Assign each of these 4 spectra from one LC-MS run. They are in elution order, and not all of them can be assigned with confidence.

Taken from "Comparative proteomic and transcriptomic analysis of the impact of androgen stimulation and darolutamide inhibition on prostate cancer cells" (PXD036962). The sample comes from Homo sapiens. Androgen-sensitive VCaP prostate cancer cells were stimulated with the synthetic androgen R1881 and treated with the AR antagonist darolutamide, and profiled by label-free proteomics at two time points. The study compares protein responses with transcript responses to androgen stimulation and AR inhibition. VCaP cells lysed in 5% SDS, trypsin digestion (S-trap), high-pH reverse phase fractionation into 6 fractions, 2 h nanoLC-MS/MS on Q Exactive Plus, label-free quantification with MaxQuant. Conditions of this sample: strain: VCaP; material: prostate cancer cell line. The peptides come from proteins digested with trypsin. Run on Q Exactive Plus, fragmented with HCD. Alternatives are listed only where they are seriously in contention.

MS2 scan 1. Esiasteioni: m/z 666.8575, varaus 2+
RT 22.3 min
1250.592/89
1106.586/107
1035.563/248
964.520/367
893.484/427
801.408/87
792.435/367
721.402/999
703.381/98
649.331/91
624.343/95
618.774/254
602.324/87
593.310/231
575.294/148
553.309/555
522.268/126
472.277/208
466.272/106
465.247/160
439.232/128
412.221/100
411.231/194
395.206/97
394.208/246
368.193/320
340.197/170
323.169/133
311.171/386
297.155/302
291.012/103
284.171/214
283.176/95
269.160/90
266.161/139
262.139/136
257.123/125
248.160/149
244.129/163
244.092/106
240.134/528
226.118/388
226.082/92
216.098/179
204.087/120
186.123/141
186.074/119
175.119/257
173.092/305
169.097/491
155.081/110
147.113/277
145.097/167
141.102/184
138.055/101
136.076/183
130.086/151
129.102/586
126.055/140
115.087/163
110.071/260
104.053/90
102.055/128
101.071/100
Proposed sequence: unassigned

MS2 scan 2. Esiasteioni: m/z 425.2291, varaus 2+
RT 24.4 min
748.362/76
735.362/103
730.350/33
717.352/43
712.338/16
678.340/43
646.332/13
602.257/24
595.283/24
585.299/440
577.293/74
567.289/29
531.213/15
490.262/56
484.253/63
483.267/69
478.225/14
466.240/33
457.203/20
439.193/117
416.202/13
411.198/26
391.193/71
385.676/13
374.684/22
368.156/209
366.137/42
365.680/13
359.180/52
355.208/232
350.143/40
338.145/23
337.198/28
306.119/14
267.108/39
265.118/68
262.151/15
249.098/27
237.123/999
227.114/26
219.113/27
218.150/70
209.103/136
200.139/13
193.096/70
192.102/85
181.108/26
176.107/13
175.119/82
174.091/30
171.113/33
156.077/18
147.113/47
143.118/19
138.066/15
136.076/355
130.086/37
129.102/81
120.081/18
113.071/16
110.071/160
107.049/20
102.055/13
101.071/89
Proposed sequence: LGTSVSER picked at isotope +1, 0.90
Matched intensity: 33%; Stretches of unproven order: S6-E7
Peak annotations:
748.362/76 [?]
735.362/103 [y7]
730.350/33 [?]
717.352/43 [y7-H2O]
712.338/16 [?]
678.340/43 [y6]
646.332/13 [?]
602.257/24 [?]
595.283/24 [?]
585.299/440 [?]
577.293/74 [y5]
567.289/29 [?]
531.213/15 [?]
490.262/56 [y4]
484.253/63 [?]
483.267/69 [?]
478.225/14 [?]
466.240/33 [?]
457.203/20 [?]
439.193/117 [?]
416.202/13 [?]
411.198/26 [?]
391.193/71 [y3]
385.676/13 [?]
374.684/22 [?]
368.156/209 [?]
366.137/42 [?]
365.680/13 [?]
359.180/52 [y7-H2O 2+]
355.208/232 [?]
350.143/40 [?]
338.145/23 [?]
337.198/28 [?]
306.119/14 [?]
267.108/39 [?]
265.118/68 [?]
262.151/15 [?]
249.098/27 [?]
237.123/999 [y4-NH3 2+]
227.114/26 [?]
219.113/27 [?]
218.150/70 [?]
209.103/136 [?]
200.139/13 [?]
193.096/70 [?]
192.102/85 [?]
181.108/26 [?]
176.107/13 [?]
175.119/82 [y1]
174.091/30 [?]
171.113/33 [b2]
156.077/18 [?]
147.113/47 [?]
143.118/19 [a2]
138.066/15 [?]
136.076/355 [?]
130.086/37 [?]
129.102/81 [?]
120.081/18 [?]
113.071/16 [?]
110.071/160 [?]
107.049/20 [?]
102.055/13 [immonium E]
101.071/89 [?]

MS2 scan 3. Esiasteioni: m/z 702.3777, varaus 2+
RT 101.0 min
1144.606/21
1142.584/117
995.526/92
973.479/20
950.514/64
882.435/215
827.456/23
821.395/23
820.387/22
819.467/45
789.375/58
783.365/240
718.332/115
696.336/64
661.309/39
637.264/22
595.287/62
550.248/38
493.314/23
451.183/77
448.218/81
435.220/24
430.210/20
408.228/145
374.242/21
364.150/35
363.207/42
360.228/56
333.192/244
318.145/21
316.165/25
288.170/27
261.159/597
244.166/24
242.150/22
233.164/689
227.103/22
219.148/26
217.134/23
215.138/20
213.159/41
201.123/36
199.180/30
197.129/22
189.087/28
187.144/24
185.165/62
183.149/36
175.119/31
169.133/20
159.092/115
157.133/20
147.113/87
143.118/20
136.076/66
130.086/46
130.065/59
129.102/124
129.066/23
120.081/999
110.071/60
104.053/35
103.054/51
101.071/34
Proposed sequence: not identified
Some peaks fit a peptide that may have been co-isolated: QVHLLLDMLAAIAGPENSSK [z=3] - 147.113 -> y1, 435.220 -> y4, 718.332 -> y7, 789.375 -> y8, 819.467 -> b7, 950.514 -> b8

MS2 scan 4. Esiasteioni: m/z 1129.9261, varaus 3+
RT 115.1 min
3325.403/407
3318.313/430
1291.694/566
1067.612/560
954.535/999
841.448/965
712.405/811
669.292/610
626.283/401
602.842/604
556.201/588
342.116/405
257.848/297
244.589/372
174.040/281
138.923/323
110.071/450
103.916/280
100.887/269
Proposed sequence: no confident match